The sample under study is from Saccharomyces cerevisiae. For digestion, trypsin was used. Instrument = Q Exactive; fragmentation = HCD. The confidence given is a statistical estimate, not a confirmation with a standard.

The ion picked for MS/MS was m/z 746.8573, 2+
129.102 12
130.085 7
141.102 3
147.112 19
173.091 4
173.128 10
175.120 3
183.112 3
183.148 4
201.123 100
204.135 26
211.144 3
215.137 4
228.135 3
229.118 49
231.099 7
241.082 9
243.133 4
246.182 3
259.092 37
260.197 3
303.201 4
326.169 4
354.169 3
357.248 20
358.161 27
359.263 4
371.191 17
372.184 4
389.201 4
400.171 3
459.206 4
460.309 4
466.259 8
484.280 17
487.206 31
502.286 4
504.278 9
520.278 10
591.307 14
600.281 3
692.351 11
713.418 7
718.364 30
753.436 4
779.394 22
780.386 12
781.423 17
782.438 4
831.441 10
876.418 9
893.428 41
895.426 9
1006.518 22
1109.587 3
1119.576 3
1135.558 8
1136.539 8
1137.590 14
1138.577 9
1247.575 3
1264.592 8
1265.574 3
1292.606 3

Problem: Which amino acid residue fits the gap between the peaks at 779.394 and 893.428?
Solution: Peak-to-peak difference 114.034; matches asparagine (N), residue mass 114.043.

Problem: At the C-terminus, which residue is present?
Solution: Lysine [K].

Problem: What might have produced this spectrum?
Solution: DIEEINSTSSNVGK [0.99]

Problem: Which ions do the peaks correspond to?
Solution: {"147.112": "y1", "204.135": "y2", "303.201": "y3", "504.278": "y5", "591.307": "y6", "692.351": "y7", "779.394": "y8", "893.428": "y9", "1006.518": "y10", "1135.558": "y11", "1264.592": "y12", "229.118": "b2", "358.161": "b3", "487.206": "b4", "600.281": "b5", "129.102": "y1-H2O", "130.085": "y1-NH3", "876.418": "y9-NH3", "1247.575": "y12-NH3", "201.123": "a2", "459.206": "a4", "215.137": "internal-IE-CO", "228.135": "internal-IN", "231.099": "internal-EE-CO", "241.082": "internal-EE-H2O", "243.133": "internal-IE", "259.092": "internal-EE"}

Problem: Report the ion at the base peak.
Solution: Ion: a2. m/z: 201.123. Corresponds to the first 2 residues (DI), charge 1+, minus CO.

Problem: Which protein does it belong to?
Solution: Binder of USO1 and GRH1 protein 1 (BUG1, Q12191), residues 106 to 119.